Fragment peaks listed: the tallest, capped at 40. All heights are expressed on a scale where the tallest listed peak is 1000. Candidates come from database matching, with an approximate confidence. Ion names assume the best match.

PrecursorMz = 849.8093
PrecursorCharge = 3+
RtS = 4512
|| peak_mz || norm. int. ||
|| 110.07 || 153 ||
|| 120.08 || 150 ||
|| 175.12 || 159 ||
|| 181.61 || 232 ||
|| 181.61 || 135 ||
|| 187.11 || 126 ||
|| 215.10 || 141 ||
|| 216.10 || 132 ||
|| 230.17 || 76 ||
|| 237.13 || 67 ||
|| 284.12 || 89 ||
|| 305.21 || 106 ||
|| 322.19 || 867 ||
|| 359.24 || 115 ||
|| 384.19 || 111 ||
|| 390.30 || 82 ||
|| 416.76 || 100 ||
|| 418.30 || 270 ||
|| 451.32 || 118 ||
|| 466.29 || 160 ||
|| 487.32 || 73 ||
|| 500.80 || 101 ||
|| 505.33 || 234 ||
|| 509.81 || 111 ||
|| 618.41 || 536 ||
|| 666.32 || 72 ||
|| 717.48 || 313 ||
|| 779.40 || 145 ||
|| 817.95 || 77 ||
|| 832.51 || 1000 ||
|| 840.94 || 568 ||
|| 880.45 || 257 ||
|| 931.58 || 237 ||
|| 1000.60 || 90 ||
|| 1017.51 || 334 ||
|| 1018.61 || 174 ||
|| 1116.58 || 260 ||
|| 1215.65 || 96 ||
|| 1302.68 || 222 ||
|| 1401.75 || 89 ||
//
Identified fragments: 175.12 y1; 322.19 y2; 666.32 y5; 779.40 y6; 880.45 y7; 1017.51 y8; 1116.58 y9; 1215.65 y10; 1302.68 y11; 1401.75 y12; 418.30 b1; 505.33 b2; 618.41 b3; 717.48 b4; 832.51 b5; 931.58 b6; 1018.61 b7; 487.32 b2-H2O; 1000.60 b7-H2O; 390.30 a1; 187.11 internal-VS; 215.10 internal-VD; 216.10 internal-SQ; 237.13 internal-VH; 110.07 immonium H; 120.08 immonium F; 305.21 intact tag
What it could be:
1. [TMTpro]-LSLVDVSQVSVVHTLQTDFR, 99%
PTMs: a TMTpro tag on the N-terminus; Chemical formula: C107[13C]7H188N28[15N]2O35; Theoretical neutral mass: 2546.4029 Da; Precursor error: +1.2 ppm; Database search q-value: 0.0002; Species: Homo sapiens

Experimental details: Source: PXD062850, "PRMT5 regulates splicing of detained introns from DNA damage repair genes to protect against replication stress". The sample material stems from Homo sapiens. The study asks why Merkel cell carcinoma cells are sensitive to PRMT5 inhibition. Cells were treated with a PRMT5 inhibitor for 4, 8 or 12 days and profiled by multiplexed TMT proteomics, alongside CRISPR screening and transcriptome analysis of detained intron splicing. Sample details: material: Merkel cell carcinoma cells. The proteins were cleaved with trypsin. Setup: Orbitrap Eclipse, HCD.